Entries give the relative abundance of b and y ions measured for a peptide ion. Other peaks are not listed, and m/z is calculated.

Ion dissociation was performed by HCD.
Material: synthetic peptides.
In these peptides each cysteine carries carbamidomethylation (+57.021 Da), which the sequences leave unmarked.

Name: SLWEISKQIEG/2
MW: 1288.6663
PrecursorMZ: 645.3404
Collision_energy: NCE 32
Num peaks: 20
201.123 54 b(2)
205.082 27 y(2)
318.166 9 y(3)
331.179 3 y(6)^2
387.203 57 b(3)
422.732 3 b(7)^2
446.225 15 y(4)
486.761 10 b(8)^2
516.245 94 b(4)
545.282 4 y(9)^2
574.320 36 y(5)
629.329 27 b(5)
661.352 88 y(6)
716.361 16 b(6)
774.436 78 y(7)
844.456 16 b(7)
903.478 55 y(8)
972.515 100 b(8)
1085.599 24 b(9)
1089.557 21 y(9)

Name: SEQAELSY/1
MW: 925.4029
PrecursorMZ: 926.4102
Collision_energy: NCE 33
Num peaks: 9
217.082 49 b(2)
269.113 23 y(2)
345.140 100 b(3)
382.197 3 y(3)
416.178 80 b(4)
511.240 7 y(4)
545.220 44 b(5)
658.304 8 b(6)
745.336 3 b(7)

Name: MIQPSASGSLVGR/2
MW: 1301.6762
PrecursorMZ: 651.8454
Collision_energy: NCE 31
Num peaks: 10
175.119 4 y(1)
245.132 10 b(2)
373.190 10 b(3)
465.754 10 y(10)^2
588.346 6 y(6)
675.378 10 y(7)
746.416 6 y(8)
833.448 9 y(9)
930.500 100 y(10)
1058.559 10 y(11)

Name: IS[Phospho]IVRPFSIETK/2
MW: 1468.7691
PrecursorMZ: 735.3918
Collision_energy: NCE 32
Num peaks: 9
147.113 31 y(1)
248.160 100 y(2)
377.203 15 y(3)
490.287 3 y(4)
577.319 6 y(5)
595.351 8 y(10)^2
821.440 16 y(7)
977.541 5 y(8)
1076.610 6 y(9)